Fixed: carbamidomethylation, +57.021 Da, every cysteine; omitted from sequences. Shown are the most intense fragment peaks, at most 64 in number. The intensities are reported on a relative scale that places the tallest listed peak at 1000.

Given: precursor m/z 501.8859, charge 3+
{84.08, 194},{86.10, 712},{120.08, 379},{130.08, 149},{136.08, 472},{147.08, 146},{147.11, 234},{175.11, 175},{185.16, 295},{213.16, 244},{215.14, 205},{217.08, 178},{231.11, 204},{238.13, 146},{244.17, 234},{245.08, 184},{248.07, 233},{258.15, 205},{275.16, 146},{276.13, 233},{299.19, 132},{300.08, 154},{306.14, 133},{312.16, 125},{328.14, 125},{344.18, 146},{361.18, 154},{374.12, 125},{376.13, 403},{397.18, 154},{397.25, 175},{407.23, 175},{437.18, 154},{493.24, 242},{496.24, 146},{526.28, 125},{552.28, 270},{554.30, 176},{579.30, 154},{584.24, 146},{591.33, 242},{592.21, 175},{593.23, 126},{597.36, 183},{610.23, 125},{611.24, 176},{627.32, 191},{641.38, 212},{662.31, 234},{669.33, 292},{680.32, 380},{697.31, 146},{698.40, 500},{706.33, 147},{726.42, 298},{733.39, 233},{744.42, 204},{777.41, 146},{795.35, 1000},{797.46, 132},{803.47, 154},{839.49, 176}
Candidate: SCQFSVDEEFQK, probability 90%
Modified residues: only the fixed ones
Intensity explained: 24%
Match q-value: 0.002
Protein's organism: Homo sapiens
Residues the ladder does not order: S1-C2, F4-S5, E8-K12
Explained peaks: 84.08 (imm(K-17)), 120.08 (imm(F)), 248.07 (b2), 258.15 (y2-17), 376.13 (b3), 592.21 (b5-18), 610.23 (b5), 662.31 (y5-18), 680.32 (y5), 795.35 (y6)

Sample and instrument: Derived from Homo sapiens. The sample: material: induced pluripotent stem cells; strain: 32R1-P32. The digestion used trypsin. Recorded on TripleTOF 5600.